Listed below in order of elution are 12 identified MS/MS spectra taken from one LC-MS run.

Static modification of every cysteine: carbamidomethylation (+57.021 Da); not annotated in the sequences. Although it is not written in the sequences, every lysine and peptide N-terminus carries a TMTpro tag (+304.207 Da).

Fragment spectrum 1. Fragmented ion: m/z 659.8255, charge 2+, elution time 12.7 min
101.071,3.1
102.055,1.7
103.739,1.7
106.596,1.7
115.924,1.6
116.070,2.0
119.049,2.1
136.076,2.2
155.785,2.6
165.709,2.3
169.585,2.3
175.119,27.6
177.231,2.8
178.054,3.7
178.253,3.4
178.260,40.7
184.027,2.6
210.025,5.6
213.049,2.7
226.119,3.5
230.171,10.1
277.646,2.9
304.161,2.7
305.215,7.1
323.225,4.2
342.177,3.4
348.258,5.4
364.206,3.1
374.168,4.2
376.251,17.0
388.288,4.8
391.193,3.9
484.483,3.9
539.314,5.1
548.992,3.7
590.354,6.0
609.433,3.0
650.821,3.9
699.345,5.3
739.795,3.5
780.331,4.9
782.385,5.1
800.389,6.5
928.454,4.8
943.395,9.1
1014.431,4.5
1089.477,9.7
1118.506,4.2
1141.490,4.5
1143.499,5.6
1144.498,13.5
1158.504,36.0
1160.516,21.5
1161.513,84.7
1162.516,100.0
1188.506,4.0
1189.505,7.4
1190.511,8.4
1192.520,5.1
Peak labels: 175.119: y1 +R | 304.161: y2 +E | 391.193: y3 +S | 780.331: y6 +CTQ | 943.395: y7 +Y | 376.251: b1 +A | 539.314: b2 +Y | 699.345: b3 +C | 800.389: b4 +T | 928.454: b5 +Q | 374.168: y3-NH3 | 782.385: b4-H2O | 348.258: a1 | 650.821: p-H2O++ | 101.071: Imm-Q | 102.055: Imm-E | 136.076: Imm-Y | 305.215: intact tag
Match: AYCTQSER (prob. 99%)
Matched intensity: 21% | Backbone bonds with an ion: 7 of 7 | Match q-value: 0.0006 | Protein: GDH/6PGL endoplasmic bifunctional protein (H6pd, Q8CFX1)

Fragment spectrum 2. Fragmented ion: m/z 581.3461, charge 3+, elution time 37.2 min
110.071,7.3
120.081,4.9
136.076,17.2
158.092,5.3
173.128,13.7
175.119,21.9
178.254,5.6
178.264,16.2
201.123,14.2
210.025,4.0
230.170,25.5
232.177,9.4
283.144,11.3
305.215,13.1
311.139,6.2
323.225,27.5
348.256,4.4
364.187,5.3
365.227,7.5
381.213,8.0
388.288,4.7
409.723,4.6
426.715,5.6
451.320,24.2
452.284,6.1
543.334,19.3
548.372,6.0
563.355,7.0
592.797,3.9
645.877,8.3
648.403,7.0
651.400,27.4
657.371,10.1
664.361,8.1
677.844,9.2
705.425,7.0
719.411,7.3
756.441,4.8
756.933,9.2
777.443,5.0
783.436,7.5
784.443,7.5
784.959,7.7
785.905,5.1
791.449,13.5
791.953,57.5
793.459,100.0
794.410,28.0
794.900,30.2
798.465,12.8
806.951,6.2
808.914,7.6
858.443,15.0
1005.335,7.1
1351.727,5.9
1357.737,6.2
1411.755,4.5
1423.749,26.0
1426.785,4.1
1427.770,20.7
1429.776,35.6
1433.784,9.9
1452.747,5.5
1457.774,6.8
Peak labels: 175.119: y1 +R | 657.371: y6 | 858.443: y9 +GGS | 645.877: y10++ +K | 452.284: b1 +F | 543.334: b5++ | 648.403: b7++ +PL | 705.425: b8++ +N | 158.092: y1-NH3 | 364.187: y7-NH3++ | 120.081: Imm-F | 305.215: intact tag
Match: FKGGSPLNTGR (prob. 90%)
Matched intensity: 15% | Backbone bonds with an ion: 6 of 10 | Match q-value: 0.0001 | Protein: Collagen alpha-3(VI) chain (Col6a3, E9PWQ3)

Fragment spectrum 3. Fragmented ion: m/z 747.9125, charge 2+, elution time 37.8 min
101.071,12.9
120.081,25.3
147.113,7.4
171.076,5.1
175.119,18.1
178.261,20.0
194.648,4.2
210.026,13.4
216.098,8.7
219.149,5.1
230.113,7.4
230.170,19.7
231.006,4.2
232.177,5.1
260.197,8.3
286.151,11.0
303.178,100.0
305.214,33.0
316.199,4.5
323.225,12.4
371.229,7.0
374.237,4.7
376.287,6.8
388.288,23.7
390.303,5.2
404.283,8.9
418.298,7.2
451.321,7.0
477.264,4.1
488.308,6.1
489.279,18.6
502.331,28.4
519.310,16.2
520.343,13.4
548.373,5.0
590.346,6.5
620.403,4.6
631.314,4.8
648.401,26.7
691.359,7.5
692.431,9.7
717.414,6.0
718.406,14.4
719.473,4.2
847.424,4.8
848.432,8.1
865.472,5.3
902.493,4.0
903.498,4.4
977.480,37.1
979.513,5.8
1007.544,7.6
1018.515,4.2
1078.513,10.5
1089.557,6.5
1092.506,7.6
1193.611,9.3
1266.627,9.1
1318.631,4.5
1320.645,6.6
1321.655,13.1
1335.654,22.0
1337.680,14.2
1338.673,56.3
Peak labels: 175.119: y1 +R | 489.279: y4 +INS | 847.424: y8 | 418.298: b1 +I | 390.303: a1 | 305.214: intact tag
Match: ITEGVSDINSR (prob. 90%)
Matched intensity: 11% | Backbone bonds with an ion: 4 of 10 | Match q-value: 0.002 | Protein: Ubiquitin-conjugating enzyme E2 variant 3 (Uevld, Q3U1V6)
Probable second peptide in the scan: VDAQFGGVDQR (2+, m/z 748.39): 303.178: y2 | 519.310: b2 | 590.346: b3 | 631.314: y6 | 718.406: b4 | 865.472: b5 | 977.480: y9 | 979.513: b7 | 1092.506: y10 | 1193.611: b9

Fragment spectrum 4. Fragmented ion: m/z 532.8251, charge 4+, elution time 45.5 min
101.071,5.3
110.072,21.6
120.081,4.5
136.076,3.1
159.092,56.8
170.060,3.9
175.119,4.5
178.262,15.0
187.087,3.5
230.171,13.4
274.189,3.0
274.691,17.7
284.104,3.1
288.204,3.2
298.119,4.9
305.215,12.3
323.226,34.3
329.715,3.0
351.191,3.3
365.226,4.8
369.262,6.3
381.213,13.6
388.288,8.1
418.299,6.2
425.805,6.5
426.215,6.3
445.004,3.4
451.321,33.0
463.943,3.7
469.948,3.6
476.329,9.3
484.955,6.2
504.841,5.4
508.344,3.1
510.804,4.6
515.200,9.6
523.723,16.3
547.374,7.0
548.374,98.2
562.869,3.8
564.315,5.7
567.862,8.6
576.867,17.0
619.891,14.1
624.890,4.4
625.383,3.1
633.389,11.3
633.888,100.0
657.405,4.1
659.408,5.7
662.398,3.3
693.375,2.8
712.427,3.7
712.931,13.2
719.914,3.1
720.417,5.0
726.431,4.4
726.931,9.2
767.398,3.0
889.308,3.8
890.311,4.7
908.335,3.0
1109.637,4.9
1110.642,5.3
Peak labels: 451.321: y1 +K | 548.374: y2 +P | 274.691: y2++ | 369.262: b1++ +K | 425.805: b2++ +L | 476.329: b3++ +T | 504.841: b4++ +G | 576.867: b6++ +GS | 633.888: b7++ +N | 726.931: b8++ +W | 659.408: y3-NH3 | 567.862: b6-H2O++ | 101.071: Imm-Q | 159.092: Imm-W | 305.215: intact tag
Match: KLTGGSNWQPK (prob. 99%)
Matched intensity: 54% | Backbone bonds with an ion: 9 of 10 | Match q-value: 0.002 | Protein: Phosphatidylinositol-binding clathrin assembly protein (Picalm, Q7M6Y3)

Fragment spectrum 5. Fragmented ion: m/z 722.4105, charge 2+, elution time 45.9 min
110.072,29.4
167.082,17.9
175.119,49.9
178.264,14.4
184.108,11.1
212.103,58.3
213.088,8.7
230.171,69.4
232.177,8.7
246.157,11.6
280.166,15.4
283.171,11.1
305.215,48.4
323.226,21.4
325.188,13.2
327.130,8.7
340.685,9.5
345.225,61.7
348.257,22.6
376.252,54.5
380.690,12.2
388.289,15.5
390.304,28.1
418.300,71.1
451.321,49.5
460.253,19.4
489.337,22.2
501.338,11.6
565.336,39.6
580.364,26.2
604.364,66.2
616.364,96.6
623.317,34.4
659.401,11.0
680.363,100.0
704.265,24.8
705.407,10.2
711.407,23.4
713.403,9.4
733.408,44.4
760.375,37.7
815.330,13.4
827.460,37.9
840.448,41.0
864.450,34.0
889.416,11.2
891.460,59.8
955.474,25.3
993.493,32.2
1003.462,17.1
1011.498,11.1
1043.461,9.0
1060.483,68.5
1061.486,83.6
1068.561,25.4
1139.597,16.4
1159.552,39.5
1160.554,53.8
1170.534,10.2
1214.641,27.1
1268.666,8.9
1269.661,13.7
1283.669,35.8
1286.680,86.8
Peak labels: 451.321: y1 +K | 580.364: y2 +E | 711.407: y3 +M | 840.448: y4 +E | 955.474: y5 +D | 1068.561: y6 +L | 376.252: b1 +A | 489.337: b2 +L | 604.364: b3 +D | 733.408: b4 +E | 864.450: b5 +M | 993.493: b6 +E | 348.257: a1 | 705.407: a4 | 713.403: p-H2O++ | 305.215: intact tag
Match: ALDEMEK (prob. 90%)
Matched intensity: 26% | Backbone bonds with an ion: 6 of 6 | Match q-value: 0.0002 | Protein: Paraspeckle component 1 (Pspc1, Q8R326)
Probable second peptide in the scan: IM(+15.99)DPNIVGNEHYDVAR (3+, m/z 721.70): 175.119: y1 | 246.157: y2 | 345.225: y3 | 460.253: y4 | 565.336: b2 | 623.317: y5 | 680.363: b3 | 760.375: y6 | 889.416: y7 | 891.460: b5 | 1003.462: y8 | 1060.483: y9 | 1159.552: y10

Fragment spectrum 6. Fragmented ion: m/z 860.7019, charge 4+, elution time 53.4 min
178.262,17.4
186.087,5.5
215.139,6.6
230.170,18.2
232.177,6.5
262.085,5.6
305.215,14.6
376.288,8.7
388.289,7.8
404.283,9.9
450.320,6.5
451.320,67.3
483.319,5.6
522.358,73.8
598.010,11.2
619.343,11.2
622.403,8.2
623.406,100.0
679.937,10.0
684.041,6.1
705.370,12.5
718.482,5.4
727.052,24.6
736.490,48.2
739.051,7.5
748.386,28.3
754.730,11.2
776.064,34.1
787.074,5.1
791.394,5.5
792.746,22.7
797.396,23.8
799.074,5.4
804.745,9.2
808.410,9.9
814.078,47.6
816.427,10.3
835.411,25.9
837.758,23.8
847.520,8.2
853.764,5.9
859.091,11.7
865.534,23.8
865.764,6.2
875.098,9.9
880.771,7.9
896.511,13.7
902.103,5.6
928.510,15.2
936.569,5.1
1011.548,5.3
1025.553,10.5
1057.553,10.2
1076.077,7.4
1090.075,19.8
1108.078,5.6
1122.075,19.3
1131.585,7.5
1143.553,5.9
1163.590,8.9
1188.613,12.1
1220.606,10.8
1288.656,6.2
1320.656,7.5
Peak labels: 451.320: y1 +K | 522.358: y2 +A | 623.406: y3 +T | 736.490: y4 +L | 865.534: y5 +E | 936.569: y6 +A | 404.283: b1 +V | 483.319: b3++ +KE | 928.510: b10++ | 619.343: b10+++ | 1057.553: b12++ +EE | 705.370: b12+++ | 1122.075: b13++ +E | 748.386: b13+++ | 797.396: b14+++ +M(+15.99) | 835.411: b15+++ +N | 859.091: b16+++ +A | 902.103: b17+++ +E | 718.482: y4-H2O | 847.520: y5-H2O | 376.288: a1 | 186.087: int NA | 215.139: int LT | 262.085: int M(+15.99)N | 305.215: intact tag
Match: VKEM(+15.99)TERLEDEEEM(+15.99)NAELTAK (prob. 99%)
Matched intensity: 55% | Backbone bonds with an ion: 12 of 20 | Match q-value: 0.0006

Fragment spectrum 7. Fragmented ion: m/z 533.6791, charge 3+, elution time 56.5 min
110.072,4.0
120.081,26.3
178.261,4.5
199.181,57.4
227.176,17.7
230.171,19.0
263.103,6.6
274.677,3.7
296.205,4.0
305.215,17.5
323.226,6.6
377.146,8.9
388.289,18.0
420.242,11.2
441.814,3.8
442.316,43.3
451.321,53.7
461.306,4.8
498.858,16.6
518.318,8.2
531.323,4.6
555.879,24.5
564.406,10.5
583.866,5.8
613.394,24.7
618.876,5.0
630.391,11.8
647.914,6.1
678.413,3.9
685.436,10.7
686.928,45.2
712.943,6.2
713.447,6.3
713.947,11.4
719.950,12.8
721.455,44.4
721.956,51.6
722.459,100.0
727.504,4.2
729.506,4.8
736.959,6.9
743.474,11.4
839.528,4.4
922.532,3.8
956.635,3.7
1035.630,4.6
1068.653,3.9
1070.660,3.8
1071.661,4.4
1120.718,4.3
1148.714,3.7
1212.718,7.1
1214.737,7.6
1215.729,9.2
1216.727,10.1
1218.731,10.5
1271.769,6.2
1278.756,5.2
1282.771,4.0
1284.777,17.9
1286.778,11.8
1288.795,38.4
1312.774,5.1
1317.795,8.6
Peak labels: 451.321: y1 +K | 564.406: y2 +L | 839.528: y4 +FQ | 274.677: b2++ +SR | 1035.630: b6 | 518.318: b6++ | 1148.714: b7 +L | 531.323: b2-NH3 | 630.391: b3-NH3 | 743.474: b4-NH3 | 1120.718: a7 | 120.081: Imm-F | 305.215: intact tag
Match: SRVIFQLK (prob. 98%)
Matched intensity: 18% | Backbone bonds with an ion: 4 of 7 | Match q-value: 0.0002

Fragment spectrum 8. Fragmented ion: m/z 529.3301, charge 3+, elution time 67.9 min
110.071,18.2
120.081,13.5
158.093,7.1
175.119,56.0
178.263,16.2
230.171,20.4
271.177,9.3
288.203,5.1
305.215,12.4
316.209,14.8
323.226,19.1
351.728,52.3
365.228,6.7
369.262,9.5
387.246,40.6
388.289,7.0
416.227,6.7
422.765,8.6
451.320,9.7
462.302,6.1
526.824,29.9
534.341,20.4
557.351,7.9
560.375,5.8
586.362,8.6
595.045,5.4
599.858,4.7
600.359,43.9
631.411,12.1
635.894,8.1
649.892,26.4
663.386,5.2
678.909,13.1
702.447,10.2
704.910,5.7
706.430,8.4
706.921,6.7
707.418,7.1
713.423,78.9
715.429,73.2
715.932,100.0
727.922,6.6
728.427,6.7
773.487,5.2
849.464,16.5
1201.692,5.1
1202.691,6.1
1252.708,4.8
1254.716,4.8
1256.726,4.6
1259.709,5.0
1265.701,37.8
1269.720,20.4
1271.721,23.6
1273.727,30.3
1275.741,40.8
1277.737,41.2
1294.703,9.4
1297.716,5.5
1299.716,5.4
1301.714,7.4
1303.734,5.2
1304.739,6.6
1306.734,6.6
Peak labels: 175.119: y1 +R | 288.203: y2 +L | 534.341: y4 +FV | 663.386: y5 +E | 849.464: y6 +W | 369.262: b1++ +K | 462.302: b2++ +W | 526.824: b3++ +E | 600.359: b4++ +F | 649.892: b5++ +V | 706.430: b6++ +L | 158.093: y1-NH3 | 271.177: y2-NH3 | 416.227: y6-H2O++ | 120.081: Imm-F | 305.215: intact tag
Match: KWEFVLR (prob. 99%)
Matched intensity: 25% | Backbone bonds with an ion: 6 of 6 | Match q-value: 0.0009 | Protein: L-threonine aldolase (Tha1, Q6XPS7)

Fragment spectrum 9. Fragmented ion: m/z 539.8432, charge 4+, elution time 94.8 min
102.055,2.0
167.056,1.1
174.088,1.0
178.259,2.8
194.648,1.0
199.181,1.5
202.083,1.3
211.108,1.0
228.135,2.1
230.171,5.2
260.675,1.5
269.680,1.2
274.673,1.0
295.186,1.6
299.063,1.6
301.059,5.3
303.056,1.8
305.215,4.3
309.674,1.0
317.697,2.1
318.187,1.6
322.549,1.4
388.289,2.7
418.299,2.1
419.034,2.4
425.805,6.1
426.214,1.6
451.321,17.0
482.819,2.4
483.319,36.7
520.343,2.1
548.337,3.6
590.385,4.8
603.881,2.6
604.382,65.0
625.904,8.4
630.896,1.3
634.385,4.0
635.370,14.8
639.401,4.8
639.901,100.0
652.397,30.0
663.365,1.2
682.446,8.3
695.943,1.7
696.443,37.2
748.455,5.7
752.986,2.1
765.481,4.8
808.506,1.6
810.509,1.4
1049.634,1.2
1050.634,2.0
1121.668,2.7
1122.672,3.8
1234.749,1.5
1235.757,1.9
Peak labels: 451.321: y1 +K | 269.680: y2++ +S | 652.397: y3 +N | 765.481: y4 +L | 418.299: b1 +L | 425.805: b2++ +K | 483.319: b3++ +D | 604.382: b5++ +LE | 639.901: b6++ +A | 696.443: b7++ +L | 752.986: b8++ +L | 520.343: y2-H2O | 260.675: y2-H2O++ | 634.385: y3-H2O | 635.370: y3-NH3 | 317.697: y3-H2O++ | 318.187: y3-NH3++ | 748.455: y4-NH3 | 630.896: b6-H2O++ | 174.088: int NS-CO | 202.083: int NS | 228.135: int LN | 548.337: int KD | 102.055: Imm-E | 305.215: intact tag
Match: LKDLEALLNSK (prob. 99%)
Matched intensity: 81% | Backbone bonds with an ion: 9 of 10 | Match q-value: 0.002 | Protein: Prelamin-A/C (Lmna, P48678)

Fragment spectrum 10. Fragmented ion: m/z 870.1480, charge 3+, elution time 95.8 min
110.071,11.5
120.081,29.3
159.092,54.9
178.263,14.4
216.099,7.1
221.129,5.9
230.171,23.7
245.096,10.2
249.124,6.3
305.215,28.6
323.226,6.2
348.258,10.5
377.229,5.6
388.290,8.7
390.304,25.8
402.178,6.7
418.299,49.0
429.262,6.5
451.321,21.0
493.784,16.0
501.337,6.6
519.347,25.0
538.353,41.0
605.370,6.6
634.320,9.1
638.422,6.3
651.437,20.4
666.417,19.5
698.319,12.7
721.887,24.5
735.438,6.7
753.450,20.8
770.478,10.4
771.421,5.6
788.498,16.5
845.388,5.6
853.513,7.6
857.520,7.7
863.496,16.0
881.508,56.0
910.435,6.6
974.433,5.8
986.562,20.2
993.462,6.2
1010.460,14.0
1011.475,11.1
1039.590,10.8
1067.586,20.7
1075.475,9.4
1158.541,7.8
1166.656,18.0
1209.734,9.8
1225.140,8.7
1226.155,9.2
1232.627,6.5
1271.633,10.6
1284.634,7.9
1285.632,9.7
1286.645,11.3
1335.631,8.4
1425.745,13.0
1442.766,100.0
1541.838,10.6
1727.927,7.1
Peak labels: 451.321: y1 +K | 857.520: y4 +SYR | 429.262: y4++ | 986.562: y5 +E | 493.784: y5++ | 1232.627: y7 +MD | 1442.766: y9 +PL | 721.887: y9++ | 1541.838: y10 +V | 771.421: y10++ | 1727.927: y11 +W | 418.299: b1 +I | 519.347: b2 +T | 666.417: b3 +F | 753.450: b4 +S | 881.508: b5 +Q | 1067.586: b6 +W | 1166.656: b7 +V | 377.229: y3-NH3++ | 1425.745: y9-NH3 | 501.337: b2-H2O | 735.438: b4-H2O | 863.496: b5-H2O | 390.304: a1 | 638.422: a3 | 853.513: a5 | 1039.590: a6 | 216.099: int SQ | 221.129: int TF-CO | 249.124: int TF | 402.178: int SQW | 120.081: Imm-F | 159.092: Imm-W | 305.215: intact tag
Match: ITFSQWVPLMDESYRK (prob. 90%)
Matched intensity: 66% | Backbone bonds with an ion: 11 of 15 | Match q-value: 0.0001 | Protein: Bifunctional epoxide hydrolase 2 (Ephx2, P34914)

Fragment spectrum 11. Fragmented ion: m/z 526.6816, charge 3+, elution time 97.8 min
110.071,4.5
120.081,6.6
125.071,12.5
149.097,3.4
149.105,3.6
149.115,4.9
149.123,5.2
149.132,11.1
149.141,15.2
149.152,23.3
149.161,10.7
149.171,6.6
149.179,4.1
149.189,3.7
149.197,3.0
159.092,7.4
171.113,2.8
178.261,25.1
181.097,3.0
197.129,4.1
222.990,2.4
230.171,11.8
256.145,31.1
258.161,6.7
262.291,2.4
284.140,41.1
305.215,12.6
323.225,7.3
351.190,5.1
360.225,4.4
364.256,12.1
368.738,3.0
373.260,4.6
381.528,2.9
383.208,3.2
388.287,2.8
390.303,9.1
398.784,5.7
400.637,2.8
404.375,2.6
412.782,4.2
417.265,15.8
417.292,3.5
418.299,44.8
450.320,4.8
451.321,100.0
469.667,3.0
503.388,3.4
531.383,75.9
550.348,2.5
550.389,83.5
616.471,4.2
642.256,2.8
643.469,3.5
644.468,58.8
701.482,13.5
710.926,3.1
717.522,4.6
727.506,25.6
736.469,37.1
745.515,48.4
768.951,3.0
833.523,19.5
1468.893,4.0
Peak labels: 451.321: y1 +K | 550.389: y2 +V | 736.469: y3 +W | 368.738: y3++ | 833.523: y4 +P | 417.265: y4++ | 418.299: b1 +L | 531.383: b2 +L | 644.468: b3 +L | 745.515: b4 +T | 360.225: y3-NH3++ | 727.506: b4-H2O | 390.303: a1 | 503.388: a2 | 616.471: a3 | 717.522: a4 | 256.145: int PW-CO | 284.140: int PW | 383.208: int PWV | 159.092: Imm-W | 305.215: intact tag
Match: LLLTPWVK (prob. 99%)
Matched intensity: 70% | Backbone bonds with an ion: 7 of 7 | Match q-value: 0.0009 | Protein: Eukaryotic translation initiation factor 3 subunit A (Eif3a, P23116)

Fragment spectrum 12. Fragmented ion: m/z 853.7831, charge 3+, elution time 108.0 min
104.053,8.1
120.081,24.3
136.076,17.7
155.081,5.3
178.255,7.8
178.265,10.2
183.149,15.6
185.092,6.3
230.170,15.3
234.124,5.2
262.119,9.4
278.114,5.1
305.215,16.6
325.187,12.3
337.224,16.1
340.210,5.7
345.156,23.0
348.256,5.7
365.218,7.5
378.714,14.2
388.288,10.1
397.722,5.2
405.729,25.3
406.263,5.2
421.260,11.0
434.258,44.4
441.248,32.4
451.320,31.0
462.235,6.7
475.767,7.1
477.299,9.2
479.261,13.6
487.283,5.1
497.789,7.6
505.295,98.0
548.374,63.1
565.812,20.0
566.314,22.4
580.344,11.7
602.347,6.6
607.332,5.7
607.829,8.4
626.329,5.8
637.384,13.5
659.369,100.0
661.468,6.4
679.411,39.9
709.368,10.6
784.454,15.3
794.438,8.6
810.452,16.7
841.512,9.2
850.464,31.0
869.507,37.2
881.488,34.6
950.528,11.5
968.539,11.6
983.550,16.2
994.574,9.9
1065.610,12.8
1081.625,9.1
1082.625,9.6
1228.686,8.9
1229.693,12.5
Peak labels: 451.320: y1 +K | 548.374: y2 +P | 580.344: b3 +GFA | 679.411: b4 +V | 810.452: b5 +M | 881.488: b6 +A | 994.574: b7 +L | 1065.610: b8 +A | 1228.686: b9 +Y | 104.053: Imm-M | 120.081: Imm-F | 136.076: Imm-Y | 305.215: intact tag | 1229.693: b9 M+1
Match: GFAVMALAYYNYDDLPK (prob. 90%)
Matched intensity: 28% | Backbone bonds with an ion: 9 of 16 | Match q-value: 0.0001

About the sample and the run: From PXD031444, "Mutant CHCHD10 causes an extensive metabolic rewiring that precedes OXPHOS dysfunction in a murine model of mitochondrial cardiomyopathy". Organism of origin: Mus musculus. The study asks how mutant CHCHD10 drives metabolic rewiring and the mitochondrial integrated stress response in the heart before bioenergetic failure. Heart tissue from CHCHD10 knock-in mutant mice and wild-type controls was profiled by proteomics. Sample details: material: heart. Protease used: trypsin. Mass spectrometer: Orbitrap Fusion Lumos. Fragmentation method: HCD.